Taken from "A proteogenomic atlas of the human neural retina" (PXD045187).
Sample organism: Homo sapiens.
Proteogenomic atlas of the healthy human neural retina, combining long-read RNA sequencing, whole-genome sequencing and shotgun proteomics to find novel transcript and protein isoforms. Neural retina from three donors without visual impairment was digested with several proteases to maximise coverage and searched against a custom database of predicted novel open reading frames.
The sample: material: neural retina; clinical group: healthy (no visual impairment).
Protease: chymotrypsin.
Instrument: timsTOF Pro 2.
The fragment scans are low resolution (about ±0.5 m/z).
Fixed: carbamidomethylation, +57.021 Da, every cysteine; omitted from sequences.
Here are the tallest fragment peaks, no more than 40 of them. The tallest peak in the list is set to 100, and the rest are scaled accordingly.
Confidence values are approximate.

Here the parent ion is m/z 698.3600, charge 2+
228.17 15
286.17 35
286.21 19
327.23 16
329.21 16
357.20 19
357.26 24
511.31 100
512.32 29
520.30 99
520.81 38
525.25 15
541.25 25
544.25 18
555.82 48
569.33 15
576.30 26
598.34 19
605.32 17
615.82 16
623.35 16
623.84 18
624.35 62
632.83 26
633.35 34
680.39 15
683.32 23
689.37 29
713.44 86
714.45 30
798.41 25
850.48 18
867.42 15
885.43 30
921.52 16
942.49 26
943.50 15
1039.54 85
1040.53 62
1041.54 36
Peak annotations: 286.17 y3 +GPL; 511.31 y5 +PQ; 598.34 y6 +S; 228.17 b2 +QV; 327.23 b3 +V; 624.35 b6 +PAE; 798.41 b8 +SS; 885.43 b9 +S; 867.42 b9-H2O; 689.37 precursor-H2O++; 512.32 y5 M+1
Assignment: QVVPAESSSPQGPL (0.90)
Mods: none
Share of listed intensity explained: 29%
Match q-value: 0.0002
Protein: Arrestin-C (ARR3, P36575)
Protein positions: 81-94
Species: Homo sapiens